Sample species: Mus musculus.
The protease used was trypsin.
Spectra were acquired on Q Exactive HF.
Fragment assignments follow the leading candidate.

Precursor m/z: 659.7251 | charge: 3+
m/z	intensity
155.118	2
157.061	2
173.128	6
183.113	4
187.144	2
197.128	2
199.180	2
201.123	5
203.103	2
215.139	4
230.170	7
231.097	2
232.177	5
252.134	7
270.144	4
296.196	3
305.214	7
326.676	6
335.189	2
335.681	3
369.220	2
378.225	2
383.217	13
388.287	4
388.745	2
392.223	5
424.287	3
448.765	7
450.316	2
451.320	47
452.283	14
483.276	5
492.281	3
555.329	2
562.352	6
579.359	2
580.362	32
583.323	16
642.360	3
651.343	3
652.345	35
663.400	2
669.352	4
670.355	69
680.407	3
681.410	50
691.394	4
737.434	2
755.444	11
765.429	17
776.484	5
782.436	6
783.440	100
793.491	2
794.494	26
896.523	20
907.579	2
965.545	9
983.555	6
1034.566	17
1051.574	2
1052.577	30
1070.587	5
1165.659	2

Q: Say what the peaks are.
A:
451.320  y1 +K(tmtpro)
580.362  y2 +E
681.410  y3 +T
794.494  y4 +L
907.579  y5 +I
452.283  b1 +(tmtpro)-F
583.323  b2 +M
670.355  b3 +S
783.440  b4 +I
896.523  b5 +L
983.555  b6 +S
1070.587  b7 +S
562.352  y2-H2O
663.400  y3-H2O
776.484  y4-H2O
388.745  y4-H2O^2
652.345  b3-H2O
765.429  b4-H2O
965.545  b6-H2O
1052.577  b7-H2O
1165.659  b8-H2O
424.287  a1
555.329  a2
642.360  a3
755.444  a4
173.128  internal SI-CO
183.113  internal SI-H2O
187.144  internal LT-CO
197.128  internal LT-H2O
201.123  internal SI
203.103  internal TE-CO
215.139  internal LT
231.097  internal TE
305.214  intact tag

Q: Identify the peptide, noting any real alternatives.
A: (tmtpro)-FMSILSSILTEK(tmtpro)
Match probability: 0.99

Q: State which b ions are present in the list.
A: b1, b2, b3, b4, b5, b6 and b7.

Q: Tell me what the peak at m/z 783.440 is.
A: m/z 783.440 corresponds to b4, i.e. the first 4 residues (FMSI), charge 1+.

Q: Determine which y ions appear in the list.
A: y1, y2, y3, y4 and y5.

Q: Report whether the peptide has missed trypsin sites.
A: No site was missed.